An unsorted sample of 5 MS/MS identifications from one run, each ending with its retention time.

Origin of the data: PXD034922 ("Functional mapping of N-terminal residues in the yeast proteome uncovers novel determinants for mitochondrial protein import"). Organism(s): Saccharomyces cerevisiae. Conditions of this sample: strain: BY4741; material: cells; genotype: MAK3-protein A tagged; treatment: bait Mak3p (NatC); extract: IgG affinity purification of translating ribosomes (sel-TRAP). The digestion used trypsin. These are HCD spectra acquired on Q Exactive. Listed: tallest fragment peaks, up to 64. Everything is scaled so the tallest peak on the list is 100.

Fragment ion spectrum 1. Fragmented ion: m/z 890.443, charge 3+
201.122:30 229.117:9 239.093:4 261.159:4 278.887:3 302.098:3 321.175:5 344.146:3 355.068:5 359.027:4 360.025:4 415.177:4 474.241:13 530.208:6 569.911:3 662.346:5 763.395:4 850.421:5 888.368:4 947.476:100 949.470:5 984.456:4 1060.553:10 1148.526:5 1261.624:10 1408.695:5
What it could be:
- DIDDALNMLFLFSNLPSTNQVSSK [0.99]
Matched peaks: y3+ 321.175 | y6+ 662.346 | y7+ 763.395 | y8+ 850.421 | y9+ 947.476 | y9++ 474.241 | y10+ 1060.553 | b2+ 229.117 | b3+ 344.146 | b5+ 530.208 | b8+ 888.368 | b10+ 1148.526 | b11+ 1261.624 | b12+ 1408.695 | a2+ 201.122 | LF internal 261.159 | DDA internal 302.098
RT (min): 106.3

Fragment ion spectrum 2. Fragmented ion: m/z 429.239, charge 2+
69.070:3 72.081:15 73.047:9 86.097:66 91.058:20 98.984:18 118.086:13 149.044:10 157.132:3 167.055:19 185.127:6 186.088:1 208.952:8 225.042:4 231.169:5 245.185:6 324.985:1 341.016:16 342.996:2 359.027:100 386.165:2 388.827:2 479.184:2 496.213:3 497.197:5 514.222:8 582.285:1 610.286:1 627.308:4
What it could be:
- QGVNDIIV [0.99]
Matched peaks: y1+ 118.086 | y2+ 231.169 | b2+ 186.088 | b5+ 514.222 | b6+ 627.308 | b5-H2O+ 496.213 | b5-NH3+ 497.197 | b6-NH3+ 610.286 | GVND internal 386.165 | V immonium 72.081 | L/I immonium 86.097
RT (min): 54.4

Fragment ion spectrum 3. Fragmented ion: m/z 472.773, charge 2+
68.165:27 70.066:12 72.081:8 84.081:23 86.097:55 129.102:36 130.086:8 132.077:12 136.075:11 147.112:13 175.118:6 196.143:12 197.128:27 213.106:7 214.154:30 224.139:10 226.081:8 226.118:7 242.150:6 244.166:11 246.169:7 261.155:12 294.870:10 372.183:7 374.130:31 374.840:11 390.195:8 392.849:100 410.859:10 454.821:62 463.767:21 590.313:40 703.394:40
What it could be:
- QILTVENK [0.99]
Matched peaks: y1+ 147.112 | y2+ 261.155 | y3+ 390.195 | y5+ 590.313 | y6+ 703.394 | b2+ 242.150 | y1-H2O+ 129.102 | y1-NH3+ 130.086 | y3-H2O+ 372.183 | b2-H2O+ 224.139 | a2+ 214.154 | p-H2O++ 463.767 | V immonium 72.081 | K-NH3 immonium 84.081 | L/I immonium 86.097
RT (min): 24.1

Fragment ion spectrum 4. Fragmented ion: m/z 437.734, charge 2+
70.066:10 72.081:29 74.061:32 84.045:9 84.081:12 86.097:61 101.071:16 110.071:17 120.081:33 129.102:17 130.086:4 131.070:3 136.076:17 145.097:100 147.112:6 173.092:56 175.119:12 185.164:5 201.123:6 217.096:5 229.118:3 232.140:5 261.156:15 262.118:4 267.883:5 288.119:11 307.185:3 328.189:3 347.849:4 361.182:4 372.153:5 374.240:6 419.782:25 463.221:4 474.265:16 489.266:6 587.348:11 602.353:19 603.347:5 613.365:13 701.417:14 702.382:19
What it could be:
- TADILEGR [0.99]
Matched peaks: y1+ 175.119 | y2+ 232.140 | y3+ 361.182 | y4+ 474.265 | y5+ 587.348 | y6+ 702.382 | b2+ 173.092 | b3+ 288.119 | a1+ 74.061 | a2+ 145.097 | DI-CO internal 201.123 | DI internal 229.118 | E-H2O immonium 84.045 | L/I immonium 86.097
RT (min): 27.9

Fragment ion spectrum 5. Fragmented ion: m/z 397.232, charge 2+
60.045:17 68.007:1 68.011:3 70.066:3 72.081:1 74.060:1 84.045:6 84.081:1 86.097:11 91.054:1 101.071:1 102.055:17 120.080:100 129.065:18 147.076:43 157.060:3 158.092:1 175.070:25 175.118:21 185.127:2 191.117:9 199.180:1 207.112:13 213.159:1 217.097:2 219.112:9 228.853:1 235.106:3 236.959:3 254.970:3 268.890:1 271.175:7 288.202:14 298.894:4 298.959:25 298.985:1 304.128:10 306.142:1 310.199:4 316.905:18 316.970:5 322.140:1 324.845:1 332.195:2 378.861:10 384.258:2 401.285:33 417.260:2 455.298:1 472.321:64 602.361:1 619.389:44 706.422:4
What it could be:
- SSFALLR [0.99]
Matched peaks: y1+ 175.118 | y2+ 288.202 | y3+ 401.285 | y4+ 472.321 | y5+ 619.389 | y5++ 310.199 | y6+ 706.422 | b2+ 175.070 | b3+ 322.140 | y1-NH3+ 158.092 | y2-NH3+ 271.175 | y3-NH3+ 384.258 | y4-NH3+ 455.298 | y5-NH3+ 602.361 | b2-H2O+ 157.060 | b3-H2O+ 304.128 | a1+ 60.045 | a2+ 147.076 | AL internal 185.127 | FA-CO internal 191.117 | SF-CO internal 207.112 | SF-H2O internal 217.097 | FA internal 219.112 | SF internal 235.106 | SFA internal 306.142 | FAL internal 332.195 | L/I immonium 86.097 | F immonium 120.080
RT (min): 41.0